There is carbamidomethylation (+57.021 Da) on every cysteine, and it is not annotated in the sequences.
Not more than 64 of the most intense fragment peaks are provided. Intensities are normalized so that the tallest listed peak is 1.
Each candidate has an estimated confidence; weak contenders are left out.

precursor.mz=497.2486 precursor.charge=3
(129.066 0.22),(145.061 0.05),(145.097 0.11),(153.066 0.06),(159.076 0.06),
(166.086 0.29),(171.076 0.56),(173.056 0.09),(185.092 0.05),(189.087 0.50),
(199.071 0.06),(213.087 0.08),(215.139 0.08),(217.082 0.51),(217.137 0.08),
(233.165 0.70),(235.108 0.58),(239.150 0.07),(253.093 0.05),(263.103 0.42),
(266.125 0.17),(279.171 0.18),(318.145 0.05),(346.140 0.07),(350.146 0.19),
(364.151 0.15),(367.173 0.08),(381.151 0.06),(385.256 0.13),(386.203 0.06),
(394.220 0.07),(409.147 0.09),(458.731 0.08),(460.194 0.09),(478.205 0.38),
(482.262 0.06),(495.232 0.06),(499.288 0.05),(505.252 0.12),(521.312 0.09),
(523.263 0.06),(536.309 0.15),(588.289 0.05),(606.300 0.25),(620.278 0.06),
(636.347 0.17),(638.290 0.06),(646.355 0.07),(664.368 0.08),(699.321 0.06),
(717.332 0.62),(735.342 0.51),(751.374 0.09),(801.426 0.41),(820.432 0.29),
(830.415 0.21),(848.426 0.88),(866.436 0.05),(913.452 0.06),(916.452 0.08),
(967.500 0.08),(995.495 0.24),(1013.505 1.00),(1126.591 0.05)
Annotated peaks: 166.09 [y1+], 279.17 [y2+], 536.31 [y4+], 664.37 [y5+], 801.43 [y6+], 916.45 [y7+], 458.73 [y7++], 1013.51 [y8+], 1126.59 [y9+], 217.08 [b2+], 364.15 [b3+], 646.36 [y5-H2O+], 995.50 [y8-H2O+], 199.07 [b2-H2O+], 346.14 [b3-H2O+], 189.09 [a2+], 350.15 [internal-PDH], 381.15 [internal-DHQ], 386.20 [internal-QKE], 394.22 [internal-HQK], 478.21 [internal-PDHQ], 499.29 [internal-QKEL], 523.26 [internal-HQKE], 606.30 [internal-PDHQK], 735.34 [internal-PDHQKE]
Shortlist:
1. TDFIPDHQKELF (confidence 99%)
Elemental formula: C69H100N16O21 | Monoisotopic mass: 1488.7249 Da | Precursor error: -0.6 ppm | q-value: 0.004 | Source protein: Methylcrotonoyl-CoA carboxylase subunit alpha, mitochondrial (mccc-1, O45430) | Location: 454-465 | Species: Caenorhabditis elegans | Measured neutral mass: 1488.724 Da | Residues the ladder does not order: T1-D2, K9-E10

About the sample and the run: Species sampled: Caenorhabditis elegans. The sample: strain: syp-4::ha(ie29); gfp::cosa-1(meIs8); genotype: HA-tagged SYP-4, GFP-tagged COSA-1; material: meiotic nuclei from germline; time: young adult (48 hours after L1); medium: peptone-enriched nematode growth medium with E. coli OP50; treatment: bait: anti-HA antibody (SYP-4::HA); extract: anti-HA immunoprecipitation, in-gel digestion. Proteins were cut into peptides with chymotrypsin.